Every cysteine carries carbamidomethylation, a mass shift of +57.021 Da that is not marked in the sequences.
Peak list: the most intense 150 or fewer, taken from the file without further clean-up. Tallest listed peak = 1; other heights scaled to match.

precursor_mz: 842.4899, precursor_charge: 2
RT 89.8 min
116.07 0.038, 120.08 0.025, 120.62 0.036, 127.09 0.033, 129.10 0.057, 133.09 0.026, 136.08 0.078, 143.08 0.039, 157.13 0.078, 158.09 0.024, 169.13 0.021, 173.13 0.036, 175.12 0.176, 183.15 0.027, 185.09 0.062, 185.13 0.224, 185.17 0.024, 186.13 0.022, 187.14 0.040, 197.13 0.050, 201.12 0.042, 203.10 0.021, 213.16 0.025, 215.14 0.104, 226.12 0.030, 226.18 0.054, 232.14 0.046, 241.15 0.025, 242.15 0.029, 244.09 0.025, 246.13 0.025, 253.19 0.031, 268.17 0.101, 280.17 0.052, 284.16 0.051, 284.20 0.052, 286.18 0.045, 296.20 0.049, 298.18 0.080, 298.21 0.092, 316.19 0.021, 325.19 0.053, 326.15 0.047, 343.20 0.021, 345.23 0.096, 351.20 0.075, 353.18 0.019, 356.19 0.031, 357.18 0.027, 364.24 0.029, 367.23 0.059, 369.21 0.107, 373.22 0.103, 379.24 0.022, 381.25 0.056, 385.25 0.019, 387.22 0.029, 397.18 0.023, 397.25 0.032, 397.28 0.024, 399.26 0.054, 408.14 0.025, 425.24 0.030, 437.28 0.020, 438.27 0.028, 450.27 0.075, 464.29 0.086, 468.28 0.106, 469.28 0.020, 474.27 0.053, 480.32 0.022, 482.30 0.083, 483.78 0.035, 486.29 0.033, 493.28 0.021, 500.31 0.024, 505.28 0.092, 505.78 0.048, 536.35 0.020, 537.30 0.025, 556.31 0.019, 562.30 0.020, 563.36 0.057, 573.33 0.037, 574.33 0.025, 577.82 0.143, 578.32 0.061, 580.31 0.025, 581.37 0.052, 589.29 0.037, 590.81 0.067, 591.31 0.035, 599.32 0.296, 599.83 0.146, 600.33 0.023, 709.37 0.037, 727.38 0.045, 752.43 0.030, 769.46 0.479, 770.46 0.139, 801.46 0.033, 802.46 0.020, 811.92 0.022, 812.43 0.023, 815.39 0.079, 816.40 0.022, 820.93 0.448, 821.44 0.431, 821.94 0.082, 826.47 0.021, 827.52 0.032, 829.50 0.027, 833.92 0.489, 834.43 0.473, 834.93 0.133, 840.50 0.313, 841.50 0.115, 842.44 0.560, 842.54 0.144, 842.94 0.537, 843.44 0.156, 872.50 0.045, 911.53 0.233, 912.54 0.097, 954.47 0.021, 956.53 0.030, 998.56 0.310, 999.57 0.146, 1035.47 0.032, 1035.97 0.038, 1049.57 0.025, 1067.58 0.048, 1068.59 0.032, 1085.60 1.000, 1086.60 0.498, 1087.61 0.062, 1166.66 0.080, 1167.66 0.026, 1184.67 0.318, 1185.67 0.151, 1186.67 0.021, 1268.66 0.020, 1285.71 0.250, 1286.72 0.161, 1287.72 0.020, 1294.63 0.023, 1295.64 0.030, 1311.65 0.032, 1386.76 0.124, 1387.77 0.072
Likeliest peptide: LALTTVSSAAPVVELGR
How sure: firm, 99%
Other candidates: none
Mods: none; Elemental formula: C74H130N20O24; Calculated monoisotopic mass: 1682.9567 Da; Bonds covered: 14 of 16; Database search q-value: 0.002; Protein's organism: Candidatus Nitrospira
Identified fragments: 175.12 (y(1)); 232.14 (y(2)); 345.23 (y(3)); 474.27 (y(4)); 573.33 (y(5)); 769.46 (y(7)); 840.50 (y(8)); 911.53 (y(9)); 998.56 (y(10)); 1085.60 (y(11)); 1184.67 (y(12)); 1285.71 (y(13)); 1386.76 (y(14)); 185.13 (b(2)); 298.21 (b(3)); 399.26 (b(4)); 500.31 (b(5)); 158.09 (y(1)-NH3); 556.31 (y(5)-NH3); 752.43 (y(7)-NH3); 1067.58 (y(11)-H2O); 1166.66 (y(12)-H2O); 381.25 (b(4)-H2O); 482.30 (b(5)-H2O); 581.37 (b(6)-H2O); 826.47 (b(9)-H2O); 157.13 (a(2)); 143.08 (internal-AA); 169.13 (internal-PV-CO); 173.13 (internal-TV-CO); 185.09 (internal-TT-H2O); 187.14 (internal-LT-CO); 197.13 (internal-PV); 201.12 (internal-TV); 203.10 (internal-TT); 215.14 (internal-LT); 268.17 (internal-APV); 286.18 (internal-ALT); 296.20 (internal-PVV); 298.18 (internal-LTT-H2O); 316.19 (internal-LTT); 367.23 (internal-APVV); 387.22 (internal-ALTT); 425.24 (internal-PVVE); 186.13 (b(2) iso1); 574.33 (y(5) iso1); 770.46 (y(7) iso1); 841.50 (y(8) iso1); 912.54 (y(9) iso1); 999.57 (y(10) iso1); 1068.59 (y(11)-H2O iso1); 1086.60 (y(11) iso1); 1087.61 (y(11) iso2); 1167.66 (y(12)-H2O iso1); 1185.67 (y(12) iso1); 1186.67 (y(12) iso2); 1286.72 (y(13) iso1); 1287.72 (y(13) iso2); 1387.77 (y(14) iso1)

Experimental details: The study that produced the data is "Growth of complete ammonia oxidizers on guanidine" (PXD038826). In terms of species, the sample is from Candidatus Nitrospira inopinata. The digesting enzyme was trypsin. Instrument: Q Exactive HF (fragmentation by HCD).